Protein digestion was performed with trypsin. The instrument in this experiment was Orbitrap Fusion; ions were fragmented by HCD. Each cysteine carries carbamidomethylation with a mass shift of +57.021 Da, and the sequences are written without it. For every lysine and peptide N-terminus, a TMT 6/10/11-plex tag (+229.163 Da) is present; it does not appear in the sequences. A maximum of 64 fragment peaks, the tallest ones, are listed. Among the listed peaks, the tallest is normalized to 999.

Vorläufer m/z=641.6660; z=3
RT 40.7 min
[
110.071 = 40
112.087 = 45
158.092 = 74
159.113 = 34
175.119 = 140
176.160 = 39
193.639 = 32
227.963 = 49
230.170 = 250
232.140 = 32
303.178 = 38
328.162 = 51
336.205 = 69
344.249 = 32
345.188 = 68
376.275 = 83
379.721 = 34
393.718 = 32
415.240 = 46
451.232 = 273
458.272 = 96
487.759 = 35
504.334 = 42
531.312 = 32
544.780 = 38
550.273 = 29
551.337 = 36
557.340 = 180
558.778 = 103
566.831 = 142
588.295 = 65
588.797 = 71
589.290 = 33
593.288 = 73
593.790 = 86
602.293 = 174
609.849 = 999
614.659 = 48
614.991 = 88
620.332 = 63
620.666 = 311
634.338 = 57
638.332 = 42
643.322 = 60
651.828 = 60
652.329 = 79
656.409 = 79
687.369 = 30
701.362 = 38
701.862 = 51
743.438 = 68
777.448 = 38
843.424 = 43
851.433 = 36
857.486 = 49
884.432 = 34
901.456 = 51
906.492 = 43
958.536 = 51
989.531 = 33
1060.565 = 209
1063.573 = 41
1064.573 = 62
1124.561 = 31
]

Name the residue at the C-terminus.
Arginine, i.e. R.

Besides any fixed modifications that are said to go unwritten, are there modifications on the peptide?
Yes, oxidation on M14.

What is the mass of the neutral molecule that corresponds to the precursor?
Mass (neutral) 1921.976 Da, computed as (m/z − 1.00728) × 3.

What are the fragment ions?
* 175.119 = y1
* 193.639 = b1++
* 393.718 = b5++
* 901.456 = b6
* 451.232 = b6++
* 558.778 = b8++
* 602.293 = b9++
* 651.828 = b10++
* 701.362 = b11++
* 158.092 = y1-NH3
* 345.188 = y3-CH4SO
* 458.272 = y4-CH4SO
* 557.340 = y5-CH4SO
* 656.409 = y6-CH4SO
* 743.438 = y7-CH4SO
* 857.486 = y8-CH4SO
* 958.536 = y9-CH4SO
* 884.432 = b6-NH3
* 593.288 = b9-H2O++
* 620.332 = p-CH4SO+++
* 112.087 = imm. R-NH3
* 230.170 = tag ion
* 593.790 = b9-H2O++ isotope
* 652.329 = b10++ isotope
* 701.862 = b11++ isotope

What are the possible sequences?
RPSESDTNSVVLSM(+15.99)R (very strong, 99%)

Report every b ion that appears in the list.
b1, b5, b6, b8, b9, b10 and b11.

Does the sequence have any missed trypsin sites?
The peptide contains none.

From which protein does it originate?
Protein amalgam (Ama, P15364), residues 61 to 75.